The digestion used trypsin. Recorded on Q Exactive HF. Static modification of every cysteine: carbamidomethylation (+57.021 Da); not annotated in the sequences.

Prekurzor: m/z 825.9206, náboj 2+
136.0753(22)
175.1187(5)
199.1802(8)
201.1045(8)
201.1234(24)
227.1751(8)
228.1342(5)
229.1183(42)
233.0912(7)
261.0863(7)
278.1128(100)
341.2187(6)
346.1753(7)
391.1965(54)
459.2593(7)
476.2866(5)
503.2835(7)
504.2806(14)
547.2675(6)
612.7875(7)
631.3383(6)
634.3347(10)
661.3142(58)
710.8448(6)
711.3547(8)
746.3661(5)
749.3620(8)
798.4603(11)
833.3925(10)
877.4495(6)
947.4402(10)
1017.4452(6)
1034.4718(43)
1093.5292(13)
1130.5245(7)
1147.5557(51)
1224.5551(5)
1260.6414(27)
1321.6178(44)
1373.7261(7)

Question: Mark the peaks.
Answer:
278.1128 b2
391.1965 b3
1147.5557 y10
1034.4718 y9
1260.6414 y11
201.1234 internal LS
136.0753 Y immonium
504.2806 b4
947.4402 y8
833.3925 y7
199.1802 internal II-CO
227.1751 internal II
503.2835 y4
1373.7261 y12
261.0863 b2-NH3
1130.5245 y10-NH3
341.2187 internal NII
631.3383 y5
1017.4452 y9-NH3
476.2866 a4
228.1342 internal NI
746.3661 y6

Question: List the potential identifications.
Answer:
  YNIILSNSDQNLEK [high, 99%]

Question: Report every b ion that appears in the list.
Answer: b2, b3 and b4.

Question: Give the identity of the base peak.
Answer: The annotation at m/z 278.1128 is b2, which stands for the first 2 residues (YN), charge 1+.

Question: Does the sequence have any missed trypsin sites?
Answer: Missed cleavages: none.